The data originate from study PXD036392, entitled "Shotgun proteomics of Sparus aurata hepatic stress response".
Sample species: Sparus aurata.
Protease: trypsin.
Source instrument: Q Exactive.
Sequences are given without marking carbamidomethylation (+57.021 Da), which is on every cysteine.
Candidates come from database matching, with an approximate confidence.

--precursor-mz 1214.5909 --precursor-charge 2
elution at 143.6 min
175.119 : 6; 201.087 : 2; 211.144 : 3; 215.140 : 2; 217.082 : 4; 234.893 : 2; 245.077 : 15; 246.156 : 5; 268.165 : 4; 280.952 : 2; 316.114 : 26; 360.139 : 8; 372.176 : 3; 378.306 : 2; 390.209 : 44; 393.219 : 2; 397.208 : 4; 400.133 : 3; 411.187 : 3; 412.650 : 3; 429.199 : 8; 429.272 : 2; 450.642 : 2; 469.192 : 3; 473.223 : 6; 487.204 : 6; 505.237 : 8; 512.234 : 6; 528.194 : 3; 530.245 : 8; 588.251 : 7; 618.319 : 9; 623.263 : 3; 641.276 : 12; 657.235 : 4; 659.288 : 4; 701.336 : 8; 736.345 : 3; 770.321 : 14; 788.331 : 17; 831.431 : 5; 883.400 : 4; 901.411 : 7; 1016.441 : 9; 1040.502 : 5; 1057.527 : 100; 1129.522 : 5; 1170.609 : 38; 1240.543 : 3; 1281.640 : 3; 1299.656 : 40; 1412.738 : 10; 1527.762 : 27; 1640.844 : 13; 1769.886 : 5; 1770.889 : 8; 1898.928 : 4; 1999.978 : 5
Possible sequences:
  DEALTEEIDIELPENVIDGSAR (99%)
Modified residues: none | Molecular formula: C102H166N26O42 | Theoretical neutral mass: 2427.1653 Da | Intensity explained: 89% | Precursor neutral mass: 2427.167 Da
Peak annotations: y1 = 175.119, y2 = 246.156, y4 = 390.209, y5 = 505.237, y6 = 618.319, y8 = 831.431, y10 = 1057.527, y11 = 1170.609, y12 = 1299.656, y13 = 1412.738, y14 = 1527.762, y15 = 1640.844, y16 = 1769.886, y17 = 1898.928, y18 = 1999.978, b2 = 245.077, b3 = 316.114, b4 = 429.199, b5 = 530.245, b6 = 659.288, b7 = 788.331, b8 = 901.411, b9 = 1016.441, b10 = 1129.522, y10-NH3 = 1040.502, y12-H2O = 1281.640, b4-H2O = 411.187, b5-H2O = 512.234, b6-H2O = 641.276, b7-H2O = 770.321, b8-H2O = 883.400, a2 = 217.082, internal-EA = 201.087, internal-LP = 211.144, internal-LT = 215.140, internal-TEE = 360.139, internal-EEI = 372.176, internal-LTEE = 473.223, internal-EEID = 487.204, y16 iso1 = 1770.889